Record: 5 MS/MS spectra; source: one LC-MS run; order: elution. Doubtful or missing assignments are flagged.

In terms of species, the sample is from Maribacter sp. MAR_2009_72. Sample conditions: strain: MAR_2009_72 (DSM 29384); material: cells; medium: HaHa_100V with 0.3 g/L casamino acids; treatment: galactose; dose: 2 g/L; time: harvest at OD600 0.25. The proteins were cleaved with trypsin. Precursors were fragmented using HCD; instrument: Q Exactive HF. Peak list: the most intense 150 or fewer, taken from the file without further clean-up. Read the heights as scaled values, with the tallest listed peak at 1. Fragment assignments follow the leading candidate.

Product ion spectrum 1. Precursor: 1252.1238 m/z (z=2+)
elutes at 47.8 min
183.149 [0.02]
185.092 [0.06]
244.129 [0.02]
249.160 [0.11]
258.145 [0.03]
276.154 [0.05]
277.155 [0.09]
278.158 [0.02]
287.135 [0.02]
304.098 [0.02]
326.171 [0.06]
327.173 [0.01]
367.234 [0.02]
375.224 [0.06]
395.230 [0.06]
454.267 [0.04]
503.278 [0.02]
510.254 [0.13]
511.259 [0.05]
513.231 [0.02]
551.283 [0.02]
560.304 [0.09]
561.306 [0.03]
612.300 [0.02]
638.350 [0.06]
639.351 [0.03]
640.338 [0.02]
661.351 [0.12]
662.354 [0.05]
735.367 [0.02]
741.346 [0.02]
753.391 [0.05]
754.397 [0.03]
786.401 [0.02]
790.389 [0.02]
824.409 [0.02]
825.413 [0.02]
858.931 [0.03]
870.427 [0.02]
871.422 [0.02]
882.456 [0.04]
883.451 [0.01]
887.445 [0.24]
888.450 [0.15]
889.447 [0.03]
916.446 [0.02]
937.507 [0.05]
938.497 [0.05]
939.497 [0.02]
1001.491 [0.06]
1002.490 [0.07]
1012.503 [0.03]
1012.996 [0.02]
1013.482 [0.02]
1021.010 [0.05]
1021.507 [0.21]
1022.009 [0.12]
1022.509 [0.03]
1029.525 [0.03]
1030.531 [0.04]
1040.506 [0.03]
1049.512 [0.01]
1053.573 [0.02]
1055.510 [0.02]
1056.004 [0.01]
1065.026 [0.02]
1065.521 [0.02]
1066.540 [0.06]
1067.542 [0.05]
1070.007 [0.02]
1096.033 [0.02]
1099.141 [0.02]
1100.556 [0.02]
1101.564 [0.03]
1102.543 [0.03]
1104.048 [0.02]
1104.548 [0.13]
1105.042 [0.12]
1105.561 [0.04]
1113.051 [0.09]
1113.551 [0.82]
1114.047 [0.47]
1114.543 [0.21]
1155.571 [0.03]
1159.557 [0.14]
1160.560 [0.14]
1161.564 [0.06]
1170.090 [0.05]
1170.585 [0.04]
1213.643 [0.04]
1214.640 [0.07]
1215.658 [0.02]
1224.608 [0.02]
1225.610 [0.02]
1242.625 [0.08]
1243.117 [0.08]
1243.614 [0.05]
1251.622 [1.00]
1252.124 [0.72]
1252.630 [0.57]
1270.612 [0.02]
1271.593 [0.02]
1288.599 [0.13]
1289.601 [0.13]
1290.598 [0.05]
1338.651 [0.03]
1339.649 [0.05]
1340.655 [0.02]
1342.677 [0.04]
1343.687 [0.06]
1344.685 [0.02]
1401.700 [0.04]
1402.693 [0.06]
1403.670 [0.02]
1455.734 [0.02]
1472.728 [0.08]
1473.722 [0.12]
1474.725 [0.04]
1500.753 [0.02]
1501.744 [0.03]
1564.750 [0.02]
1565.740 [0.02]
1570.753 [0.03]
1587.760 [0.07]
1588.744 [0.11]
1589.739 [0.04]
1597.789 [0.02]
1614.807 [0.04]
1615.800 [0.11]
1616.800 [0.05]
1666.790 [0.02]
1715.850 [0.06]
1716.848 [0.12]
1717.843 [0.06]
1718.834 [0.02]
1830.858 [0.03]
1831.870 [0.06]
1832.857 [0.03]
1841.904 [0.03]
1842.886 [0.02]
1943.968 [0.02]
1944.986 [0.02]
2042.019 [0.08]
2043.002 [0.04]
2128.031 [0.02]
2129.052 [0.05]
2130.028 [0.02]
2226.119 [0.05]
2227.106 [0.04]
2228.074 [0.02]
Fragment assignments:
mz,ion
185.092,internal PS
244.129,internal DK
249.160,a2
258.145,y2-H2O
276.154,y2
277.155,b2
278.158,b2+i
287.135,internal TGQ
326.171,internal PID
327.173,internal PID+i
375.224,y3
395.230,internal LPSP
454.267,internal PIDK
503.278,y4
510.254,internal PSPID
511.259,internal PSPID+i
513.231,internal PETGQ
560.304,y5
561.306,y5+i
612.300,internal PETGQV
638.350,internal PSPIDK
639.351,internal PSPIDK+i
661.351,y6
662.354,y6+i
786.401,b7
790.389,y7
870.427,y8-NH3
887.445,y8
888.450,y8+i
889.447,y8+2i
1001.491,y9
1002.490,y9+i
1012.503,b9-NH3
1021.010,y19²⁺
1021.507,y19²⁺+i
1022.009,y19²⁺+2i
1022.509,y19²⁺+3i
1029.525,b9
1030.531,b9+i
1055.510,b20-NH3²⁺
1056.004,b20-NH3²⁺+i
1100.556,b10
1101.564,b10+i
1102.543,y10
1104.048,y21-H2O²⁺
1104.548,b21-H2O²⁺
1105.042,b21-H2O²⁺+i
1113.051,y21²⁺
1113.551,b21²⁺
1114.047,b21²⁺+i
1114.543,b21²⁺+2i
1159.557,y11
1160.560,y11+i
1161.564,y11+2i
1213.643,b11
1214.640,b11+i
1242.625,p-NH3²⁺
1243.117,p-NH3²⁺+i
1243.614,p-NH3²⁺+2i
1270.612,y12-H2O
1271.593,y12-NH3
1288.599,y12
1289.601,y12+i
1290.598,y12+2i
1342.677,b12
1343.687,b12+i
1344.685,b12+2i
1401.700,y13
1402.693,y13+i
1472.728,y14
1473.722,y14+i
1474.725,y14+2i
1500.753,b14
1501.744,b14+i
1570.753,y15-NH3
1587.760,y15
1597.789,b15-NH3
1614.807,b15
1615.800,b15+i
1616.800,b15+2i
1715.850,y16
1716.848,y16+i
1717.843,y16+2i
1718.834,y16+3i
1830.858,y17
1831.870,y17+i
1832.857,y17+2i
1943.968,y18
1944.986,y18+i
2128.031,y20
2129.052,y20+i
2226.119,b21
2227.106,b21+i
Proposed peptides:
1) YLPSPIDKDAIEGTNPETGQVEK isolated at M+2 (0.99)
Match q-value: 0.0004

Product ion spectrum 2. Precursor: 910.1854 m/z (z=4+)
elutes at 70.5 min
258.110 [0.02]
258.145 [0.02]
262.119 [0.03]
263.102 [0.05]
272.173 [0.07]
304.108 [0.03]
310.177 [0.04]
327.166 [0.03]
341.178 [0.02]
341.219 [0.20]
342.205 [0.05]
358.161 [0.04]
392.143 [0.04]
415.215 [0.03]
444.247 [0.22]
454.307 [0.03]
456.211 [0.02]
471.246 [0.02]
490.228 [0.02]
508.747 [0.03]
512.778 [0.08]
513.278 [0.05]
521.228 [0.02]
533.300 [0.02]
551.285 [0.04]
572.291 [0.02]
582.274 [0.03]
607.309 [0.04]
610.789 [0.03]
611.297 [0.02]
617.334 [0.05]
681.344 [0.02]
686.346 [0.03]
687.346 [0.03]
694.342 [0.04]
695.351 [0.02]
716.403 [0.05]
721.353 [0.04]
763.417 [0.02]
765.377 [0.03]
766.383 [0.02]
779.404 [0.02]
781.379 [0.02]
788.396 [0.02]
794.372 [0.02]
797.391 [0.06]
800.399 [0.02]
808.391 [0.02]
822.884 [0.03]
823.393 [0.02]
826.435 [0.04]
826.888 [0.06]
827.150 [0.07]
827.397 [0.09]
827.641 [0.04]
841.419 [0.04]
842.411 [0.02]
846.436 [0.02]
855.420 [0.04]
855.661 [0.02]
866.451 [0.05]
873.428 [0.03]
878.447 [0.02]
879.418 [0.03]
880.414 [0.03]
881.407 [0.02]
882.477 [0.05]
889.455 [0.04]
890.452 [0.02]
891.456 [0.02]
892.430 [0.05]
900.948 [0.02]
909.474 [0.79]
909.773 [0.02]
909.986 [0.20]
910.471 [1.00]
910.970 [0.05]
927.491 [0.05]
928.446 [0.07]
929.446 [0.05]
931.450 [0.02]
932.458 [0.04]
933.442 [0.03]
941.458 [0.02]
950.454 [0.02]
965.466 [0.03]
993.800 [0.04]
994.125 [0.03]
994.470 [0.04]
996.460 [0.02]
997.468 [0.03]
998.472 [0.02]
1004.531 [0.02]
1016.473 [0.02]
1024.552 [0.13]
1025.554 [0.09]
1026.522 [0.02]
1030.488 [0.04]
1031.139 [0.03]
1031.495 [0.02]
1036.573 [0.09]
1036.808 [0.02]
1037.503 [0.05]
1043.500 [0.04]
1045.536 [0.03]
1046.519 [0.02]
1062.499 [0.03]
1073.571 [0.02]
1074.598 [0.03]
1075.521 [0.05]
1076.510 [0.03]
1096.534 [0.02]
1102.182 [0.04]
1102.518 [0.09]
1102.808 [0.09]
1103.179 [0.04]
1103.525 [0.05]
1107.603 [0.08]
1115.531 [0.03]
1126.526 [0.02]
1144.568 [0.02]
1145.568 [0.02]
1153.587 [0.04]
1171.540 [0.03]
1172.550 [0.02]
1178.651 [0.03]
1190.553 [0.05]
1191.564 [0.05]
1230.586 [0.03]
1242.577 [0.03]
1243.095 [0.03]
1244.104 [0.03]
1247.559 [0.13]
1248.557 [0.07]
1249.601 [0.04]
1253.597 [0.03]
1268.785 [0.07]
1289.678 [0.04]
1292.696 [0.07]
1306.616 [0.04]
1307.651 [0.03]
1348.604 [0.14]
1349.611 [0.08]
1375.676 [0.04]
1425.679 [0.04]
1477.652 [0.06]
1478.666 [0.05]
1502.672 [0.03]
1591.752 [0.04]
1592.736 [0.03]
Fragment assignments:
mz,ion
341.219,y3
454.307,y4
490.228,b4
512.778,y9²⁺
513.278,y9²⁺+i
822.884,y14-NH3²⁺
823.393,y14-NH3²⁺+i
826.435,y7
927.491,y8
1024.552,y9
1025.554,y9+i
1037.503,b18²⁺
1062.499,b9
1102.518,b19-NH3²⁺
1153.587,y10
1306.616,b22²⁺
1425.679,b25-NH3²⁺
1591.752,b27²⁺
Proposed peptides:
1) LDFNPMTDKLINEKGEEVM(+15.99)FDEPTGWELPPK isolated at M+2 (0.45)
2) LDFNPMTDKLIN(+0.98)EKGEEVM(+15.99)FDEPTGWELPPK isolated at M+1 (0.40)
3) none of these (0.15)
Either deamidation, or the instrument picked a heavier isotope.

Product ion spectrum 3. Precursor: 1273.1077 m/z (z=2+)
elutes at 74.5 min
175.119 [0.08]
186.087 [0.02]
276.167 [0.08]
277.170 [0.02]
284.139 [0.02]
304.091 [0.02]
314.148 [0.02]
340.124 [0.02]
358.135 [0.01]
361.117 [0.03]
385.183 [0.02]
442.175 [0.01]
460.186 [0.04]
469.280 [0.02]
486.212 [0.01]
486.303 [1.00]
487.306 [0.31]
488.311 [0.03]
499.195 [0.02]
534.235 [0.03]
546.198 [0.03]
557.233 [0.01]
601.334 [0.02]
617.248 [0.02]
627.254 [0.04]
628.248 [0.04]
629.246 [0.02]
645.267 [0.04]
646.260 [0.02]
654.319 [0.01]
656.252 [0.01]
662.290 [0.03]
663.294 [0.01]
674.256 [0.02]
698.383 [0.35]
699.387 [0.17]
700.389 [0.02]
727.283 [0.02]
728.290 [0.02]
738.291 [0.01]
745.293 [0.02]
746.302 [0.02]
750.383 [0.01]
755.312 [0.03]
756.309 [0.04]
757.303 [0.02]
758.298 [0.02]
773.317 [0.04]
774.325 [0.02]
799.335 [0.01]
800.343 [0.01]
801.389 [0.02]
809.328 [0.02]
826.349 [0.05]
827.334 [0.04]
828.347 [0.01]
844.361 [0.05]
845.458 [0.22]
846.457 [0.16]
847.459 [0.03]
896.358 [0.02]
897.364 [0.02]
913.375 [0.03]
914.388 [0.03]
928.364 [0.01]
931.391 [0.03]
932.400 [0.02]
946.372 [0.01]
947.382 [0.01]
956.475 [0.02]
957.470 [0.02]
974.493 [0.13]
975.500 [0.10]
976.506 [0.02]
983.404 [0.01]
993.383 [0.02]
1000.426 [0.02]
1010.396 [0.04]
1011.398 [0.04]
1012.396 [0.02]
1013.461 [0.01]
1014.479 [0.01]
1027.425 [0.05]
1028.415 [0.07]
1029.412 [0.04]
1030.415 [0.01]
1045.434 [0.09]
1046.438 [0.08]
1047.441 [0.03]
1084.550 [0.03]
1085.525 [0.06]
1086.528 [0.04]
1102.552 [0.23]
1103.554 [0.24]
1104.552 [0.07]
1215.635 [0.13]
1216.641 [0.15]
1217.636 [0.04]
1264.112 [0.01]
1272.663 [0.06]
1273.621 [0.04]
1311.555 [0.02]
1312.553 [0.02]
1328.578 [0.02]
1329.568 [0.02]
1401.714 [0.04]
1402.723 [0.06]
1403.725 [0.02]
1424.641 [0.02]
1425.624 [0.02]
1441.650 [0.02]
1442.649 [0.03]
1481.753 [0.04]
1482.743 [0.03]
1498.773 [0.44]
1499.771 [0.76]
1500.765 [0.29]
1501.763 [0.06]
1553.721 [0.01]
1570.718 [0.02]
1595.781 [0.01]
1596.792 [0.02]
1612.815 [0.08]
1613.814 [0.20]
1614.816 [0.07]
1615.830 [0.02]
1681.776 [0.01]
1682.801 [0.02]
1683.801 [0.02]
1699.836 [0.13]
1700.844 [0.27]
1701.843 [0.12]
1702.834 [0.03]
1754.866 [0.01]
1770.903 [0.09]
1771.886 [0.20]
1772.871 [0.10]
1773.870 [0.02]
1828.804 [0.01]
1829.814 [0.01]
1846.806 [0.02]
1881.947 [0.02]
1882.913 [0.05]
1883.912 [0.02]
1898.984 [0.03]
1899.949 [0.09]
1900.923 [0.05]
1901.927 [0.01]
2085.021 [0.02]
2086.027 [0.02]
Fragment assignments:
mz,ion
175.119,y1
186.087,internal GQ
276.167,y2
277.170,y2+i
284.139,internal PW
314.148,internal GQQ
358.135,internal GDGQ
361.117,internal GMGD
385.183,internal GQQA
442.175,b5-H2O
460.186,b5
469.280,y4-NH3
486.303,y4
487.306,y4+i
488.311,y4+2i
499.195,b6-H2O
601.334,y5
627.254,b7-H2O
645.267,b7
698.383,y6
699.387,y6+i
700.389,y6+2i
755.312,b8-H2O
756.309,b8-H2O+i
773.317,b8
774.325,b8+i
801.389,internal PWLQEF
826.349,b9-H2O
827.334,b9-NH3
844.361,b9
845.458,y7
846.457,y7+i
847.459,y7+2i
913.375,b10-H2O
931.391,b10
932.400,b10+i
956.475,y8-H2O
957.470,y8-H2O+i
974.493,y8
975.500,y8+i
976.506,y8+2i
1027.425,b11-H2O
1028.415,b11-NH3
1029.412,b11-NH3+i
1030.415,b11-NH3+2i
1045.434,b11
1046.438,b11+i
1047.441,b11+2i
1084.550,y9-H2O
1085.525,y9-NH3
1086.528,y9-NH3+i
1102.552,y9
1103.554,y9+i
1104.552,y9+2i
1215.635,y10
1216.641,y10+i
1217.636,y10+2i
1311.555,b13-NH3
1312.553,b13-NH3+i
1328.578,b13
1401.714,y11
1402.723,y11+i
1403.725,y11+2i
1441.650,b14
1442.649,b14+i
1481.753,y12-NH3
1498.773,y12
1499.771,y12+i
1500.765,y12+2i
1501.763,y12+3i
1595.781,y13-NH3
1596.792,y13-NH3+i
1612.815,y13
1613.814,y13+i
1614.816,y13+2i
1615.830,y13+3i
1682.801,y14-NH3
1683.801,y14-NH3+i
1699.836,y14
1700.844,y14+i
1701.843,y14+2i
1702.834,y14+3i
1828.804,b17-NH3
1829.814,b17-NH3+i
Proposed peptides:
1) VGMGDGQQASNPWLQEFPDPITR isolated at M+2 (0.98)
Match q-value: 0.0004

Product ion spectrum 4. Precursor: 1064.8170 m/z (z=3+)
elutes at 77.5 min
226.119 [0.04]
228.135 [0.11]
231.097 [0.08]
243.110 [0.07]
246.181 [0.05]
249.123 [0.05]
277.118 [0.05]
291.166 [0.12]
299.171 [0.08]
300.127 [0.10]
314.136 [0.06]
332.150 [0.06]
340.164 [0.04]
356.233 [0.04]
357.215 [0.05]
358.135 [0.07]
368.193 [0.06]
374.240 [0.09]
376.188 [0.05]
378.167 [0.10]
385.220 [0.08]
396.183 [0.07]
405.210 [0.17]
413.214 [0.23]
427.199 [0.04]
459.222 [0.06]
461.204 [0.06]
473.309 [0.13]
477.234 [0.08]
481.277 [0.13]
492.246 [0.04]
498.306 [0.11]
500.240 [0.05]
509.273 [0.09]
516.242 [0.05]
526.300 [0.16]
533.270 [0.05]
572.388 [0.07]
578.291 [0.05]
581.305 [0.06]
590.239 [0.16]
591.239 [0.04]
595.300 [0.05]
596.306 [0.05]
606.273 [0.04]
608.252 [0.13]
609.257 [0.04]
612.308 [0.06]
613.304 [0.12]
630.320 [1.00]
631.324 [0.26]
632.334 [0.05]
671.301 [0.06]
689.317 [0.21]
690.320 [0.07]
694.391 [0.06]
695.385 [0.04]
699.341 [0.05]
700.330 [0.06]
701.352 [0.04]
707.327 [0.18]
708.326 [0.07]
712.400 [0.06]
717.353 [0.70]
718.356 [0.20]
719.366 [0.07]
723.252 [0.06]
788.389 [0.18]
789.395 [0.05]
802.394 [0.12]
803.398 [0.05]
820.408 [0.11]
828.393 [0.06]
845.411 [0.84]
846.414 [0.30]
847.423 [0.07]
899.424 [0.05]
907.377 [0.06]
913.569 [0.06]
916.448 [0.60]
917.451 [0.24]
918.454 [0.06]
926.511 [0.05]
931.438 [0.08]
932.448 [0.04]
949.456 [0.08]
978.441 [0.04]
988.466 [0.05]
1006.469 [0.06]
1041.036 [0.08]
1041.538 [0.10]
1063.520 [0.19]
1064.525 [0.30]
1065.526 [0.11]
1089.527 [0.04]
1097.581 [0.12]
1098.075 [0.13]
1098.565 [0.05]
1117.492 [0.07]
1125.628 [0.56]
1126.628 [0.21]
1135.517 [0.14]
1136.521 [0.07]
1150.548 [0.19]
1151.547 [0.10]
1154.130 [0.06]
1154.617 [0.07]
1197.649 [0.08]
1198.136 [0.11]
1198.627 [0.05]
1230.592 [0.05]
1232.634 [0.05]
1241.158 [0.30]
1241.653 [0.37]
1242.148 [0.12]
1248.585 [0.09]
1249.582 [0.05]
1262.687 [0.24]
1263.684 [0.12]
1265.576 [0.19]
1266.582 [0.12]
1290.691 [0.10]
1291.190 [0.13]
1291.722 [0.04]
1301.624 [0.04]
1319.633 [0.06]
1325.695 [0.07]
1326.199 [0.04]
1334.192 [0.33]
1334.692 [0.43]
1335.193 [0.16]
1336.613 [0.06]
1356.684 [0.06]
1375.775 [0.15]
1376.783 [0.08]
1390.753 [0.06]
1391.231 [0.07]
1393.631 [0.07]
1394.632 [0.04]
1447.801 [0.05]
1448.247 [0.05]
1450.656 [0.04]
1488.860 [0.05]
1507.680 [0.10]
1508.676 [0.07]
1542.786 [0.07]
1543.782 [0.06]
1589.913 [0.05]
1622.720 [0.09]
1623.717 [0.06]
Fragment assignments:
mz,ion
226.119,internal PQ
231.097,b2
243.110,internal QN
249.123,internal TF
277.118,internal FE
291.166,y3
314.136,b3-H2O
332.150,b3
340.164,internal PQN
376.188,internal FEV
378.167,internal ETF
405.210,y4
461.204,b4-H2O
477.234,internal TFEV
516.242,y5-NH3
533.270,y5
590.239,b5-H2O
591.239,b5-H2O+i
608.252,b5
609.257,b5+i
612.308,y6-H2O
630.320,y6
631.324,y6+i
689.317,b6-H2O
690.320,b6-H2O+i
699.341,y7-H2O
700.330,y7-NH3
707.327,b6
708.326,b6+i
717.353,y7
718.356,y7+i
788.389,y8
789.395,y8+i
802.394,b7-H2O
803.398,b7-H2O+i
820.408,b7
828.393,y9-NH3
845.411,y9
846.414,y9+i
847.423,y9+2i
899.424,y10-NH3
916.448,y10
917.451,y10+i
918.454,y10+2i
931.438,b8-H2O
932.448,b8-H2O+i
949.456,b8
988.466,b9-H2O
1006.469,b9
1135.517,b10
1136.521,b10+i
1150.548,y12
1151.547,y12+i
1230.592,b11-H2O
1265.576,y13
1266.582,y13+i
1301.624,b12-H2O
1319.633,b12
1336.613,y14
1393.631,y15
1394.632,y15+i
1450.656,y16
1507.680,y17
1508.676,y17+i
1622.720,y18
1623.717,y18+i
Proposed peptides:
1) TETFEVIEGELASYDGGGADSFAGASPQNSGK isolated at M+1 (0.99)
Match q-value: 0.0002

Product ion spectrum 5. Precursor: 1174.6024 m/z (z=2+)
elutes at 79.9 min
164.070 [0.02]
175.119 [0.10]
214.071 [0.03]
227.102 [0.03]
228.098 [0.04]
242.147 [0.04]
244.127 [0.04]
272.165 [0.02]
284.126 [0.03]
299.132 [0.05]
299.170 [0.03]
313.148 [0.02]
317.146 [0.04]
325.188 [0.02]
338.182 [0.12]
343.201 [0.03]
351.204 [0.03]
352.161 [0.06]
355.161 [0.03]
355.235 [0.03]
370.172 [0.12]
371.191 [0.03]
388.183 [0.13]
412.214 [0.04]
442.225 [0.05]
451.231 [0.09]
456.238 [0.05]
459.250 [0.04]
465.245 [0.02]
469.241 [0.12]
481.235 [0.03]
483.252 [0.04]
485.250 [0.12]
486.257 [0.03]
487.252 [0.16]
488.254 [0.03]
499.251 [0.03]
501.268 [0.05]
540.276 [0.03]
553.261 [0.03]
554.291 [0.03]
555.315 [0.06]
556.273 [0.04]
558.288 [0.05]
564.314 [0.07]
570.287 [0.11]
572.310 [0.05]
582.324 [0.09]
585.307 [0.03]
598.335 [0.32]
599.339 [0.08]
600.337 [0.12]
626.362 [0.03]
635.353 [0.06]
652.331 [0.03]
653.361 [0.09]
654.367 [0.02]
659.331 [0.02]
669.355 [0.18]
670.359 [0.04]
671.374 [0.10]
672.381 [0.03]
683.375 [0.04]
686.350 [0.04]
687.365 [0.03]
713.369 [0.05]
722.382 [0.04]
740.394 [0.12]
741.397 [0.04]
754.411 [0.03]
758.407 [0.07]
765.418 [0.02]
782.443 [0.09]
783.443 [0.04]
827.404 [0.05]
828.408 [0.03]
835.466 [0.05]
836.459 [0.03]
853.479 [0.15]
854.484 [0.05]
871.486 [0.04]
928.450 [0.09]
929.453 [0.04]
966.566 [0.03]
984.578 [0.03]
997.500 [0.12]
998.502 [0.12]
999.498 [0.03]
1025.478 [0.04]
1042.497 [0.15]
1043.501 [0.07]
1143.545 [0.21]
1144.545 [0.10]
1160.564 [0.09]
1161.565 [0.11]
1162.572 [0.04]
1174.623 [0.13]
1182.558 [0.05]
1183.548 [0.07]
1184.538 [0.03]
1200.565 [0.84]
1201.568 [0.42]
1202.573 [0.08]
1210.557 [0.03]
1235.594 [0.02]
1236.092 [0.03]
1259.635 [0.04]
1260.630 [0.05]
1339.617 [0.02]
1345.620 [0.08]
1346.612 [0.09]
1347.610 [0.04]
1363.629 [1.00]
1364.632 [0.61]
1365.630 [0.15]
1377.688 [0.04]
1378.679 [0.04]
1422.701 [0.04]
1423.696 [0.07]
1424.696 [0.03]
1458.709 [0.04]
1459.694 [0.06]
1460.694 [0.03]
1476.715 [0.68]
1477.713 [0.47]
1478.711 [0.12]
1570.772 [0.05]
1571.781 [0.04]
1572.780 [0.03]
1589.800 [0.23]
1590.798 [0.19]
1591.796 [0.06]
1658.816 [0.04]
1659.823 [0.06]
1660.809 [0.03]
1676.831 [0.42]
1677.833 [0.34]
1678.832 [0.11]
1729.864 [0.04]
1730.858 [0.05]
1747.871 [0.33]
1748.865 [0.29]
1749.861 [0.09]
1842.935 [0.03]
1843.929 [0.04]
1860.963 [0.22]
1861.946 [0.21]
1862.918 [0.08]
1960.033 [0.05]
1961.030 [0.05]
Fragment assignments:
mz,ion
175.119,y1
228.098,b3-H2O
299.132,b4-H2O
317.146,b4
338.182,y2
343.201,internal TAAV
355.235,internal AAVL
370.172,b5-H2O
388.183,b5
469.241,b6-H2O
485.250,y3
486.257,y3+i
487.252,b6
488.254,b6+i
582.324,b7-H2O
598.335,y4
599.339,y4+i
600.337,b7
653.361,b8-H2O
654.367,b8-H2O+i
671.374,b8
672.381,b8+i
713.369,y5
740.394,b9-H2O
741.397,b9-H2O+i
758.407,b9
827.404,y6
828.408,y6+i
853.479,b10-H2O
854.484,b10-H2O+i
871.486,b10
928.450,y7
929.453,y7+i
966.566,b11-H2O
984.578,b11
1025.478,y8-NH3
1042.497,y8
1043.501,y8+i
1143.545,y9
1144.545,y9+i
1182.558,y10-H2O
1183.548,y10-NH3
1200.565,y10
1201.568,y10+i
1202.573,y10+2i
1345.620,y11-H2O
1346.612,y11-NH3
1347.610,y11-NH3+i
1363.629,y11
1364.632,y11+i
1365.630,y11+2i
1458.709,y12-H2O
1459.694,y12-NH3
1460.694,y12-NH3+i
1476.715,y12
1477.713,y12+i
1478.711,y12+2i
1589.800,y13
1590.798,y13+i
1591.796,y13+2i
1658.816,y14-H2O
1659.823,y14-H2O+i
1676.831,y14
1677.833,y14+i
1678.832,y14+2i
1729.864,y15-H2O
1730.858,y15-H2O+i
1747.871,y15
1748.865,y15+i
1749.861,y15+2i
1842.935,y16-H2O
1843.929,y16-NH3
1860.963,y16
1960.033,y17
1961.030,y17+i
Proposed peptides:
1) GSTAAVLASLIYGTNTNDLFYR isolated at M+1 (0.99)
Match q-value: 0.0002